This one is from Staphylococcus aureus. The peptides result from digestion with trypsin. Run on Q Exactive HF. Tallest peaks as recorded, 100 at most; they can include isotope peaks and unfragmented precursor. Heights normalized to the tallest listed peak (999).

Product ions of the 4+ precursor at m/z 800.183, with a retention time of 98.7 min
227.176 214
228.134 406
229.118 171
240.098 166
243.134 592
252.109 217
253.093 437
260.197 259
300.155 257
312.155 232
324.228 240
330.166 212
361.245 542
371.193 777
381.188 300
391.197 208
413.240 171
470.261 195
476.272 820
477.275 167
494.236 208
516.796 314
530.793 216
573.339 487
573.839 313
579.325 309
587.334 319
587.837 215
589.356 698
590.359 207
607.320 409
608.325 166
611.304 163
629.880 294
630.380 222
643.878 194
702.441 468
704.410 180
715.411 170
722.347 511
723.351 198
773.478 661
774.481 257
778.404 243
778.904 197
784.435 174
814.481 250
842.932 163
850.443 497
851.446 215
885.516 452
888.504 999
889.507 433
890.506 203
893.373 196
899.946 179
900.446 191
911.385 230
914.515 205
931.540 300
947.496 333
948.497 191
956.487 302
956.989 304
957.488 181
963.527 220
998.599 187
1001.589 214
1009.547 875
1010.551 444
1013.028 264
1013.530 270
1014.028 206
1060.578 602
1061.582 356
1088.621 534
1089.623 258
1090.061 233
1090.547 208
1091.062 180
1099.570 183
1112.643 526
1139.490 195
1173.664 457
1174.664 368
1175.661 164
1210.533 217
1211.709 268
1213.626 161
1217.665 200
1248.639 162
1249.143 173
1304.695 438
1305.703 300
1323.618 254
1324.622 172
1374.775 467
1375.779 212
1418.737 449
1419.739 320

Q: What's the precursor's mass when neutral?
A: 3196.703 Da, which is the difference m/z − 1.00728 multiplied by 4.

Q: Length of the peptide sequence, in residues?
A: Length: 29 residues.

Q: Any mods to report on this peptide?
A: No, there is none to report.

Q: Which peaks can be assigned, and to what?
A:
260.197  y2 +IK
361.245  y3 +T
476.272  y4 +D
589.356  y5 +I
702.441  y6 +L
773.478  y7 +A
888.504  y8 +D
1001.589  y9 +I
1088.621  y10 +S
1217.665  y11 +E
1304.695  y12 +S
1418.737  y13 +N
778.404  y14^2 +H
899.946  y17^2 +DGA
956.487  y18^2 +L
1013.028  y19^2 +I
243.134  b2 +IE
371.193  b3 +Q
470.261  b4 +V
607.320  b5 +H
722.347  b6 +D
850.443  b7 +K
947.496  b8 +P
1060.578  b9 +L
530.793  b9^2
1173.664  b10 +I
587.334  b10^2
643.878  b11^2 +I
1248.639  b23^2
1090.061  b20-18^2
1090.547  b20-17^2
579.325  a5
227.176  internal-LI
228.134  internal-QV
229.118  internal-LD
252.109  internal-HN
253.093  internal-HD
300.155  internal-IDA
312.155  internal-ESI-18
324.228  internal-PLI
330.166  internal-ESI
381.188  internal-HDK
413.240  internal-IDAL
494.236  internal-EQVH
477.275  y4 13C
587.837  b10^2 13C
590.359  y5 13C
608.325  b5 13C
723.351  b6 13C
774.481  y7 13C
778.904  y14^2 13C
851.446  b7 13C
889.507  y8 13C
890.506  y8 13C2
900.446  y17^2 13C
948.497  b8 13C
956.989  y18^2 13C
957.488  y18^2 13C2
1013.530  y19^2 13C
1014.028  y19^2 13C2
1061.582  b9 13C
1089.623  y10 13C
1174.664  b10 13C
1175.661  b10 13C2
1249.143  b23^2 13C
1305.703  y12 13C
1419.739  y13 13C

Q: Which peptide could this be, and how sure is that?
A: IEQVHDKPLIILDGAHNSESIDALIDTIK (99%)

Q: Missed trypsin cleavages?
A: No site was missed.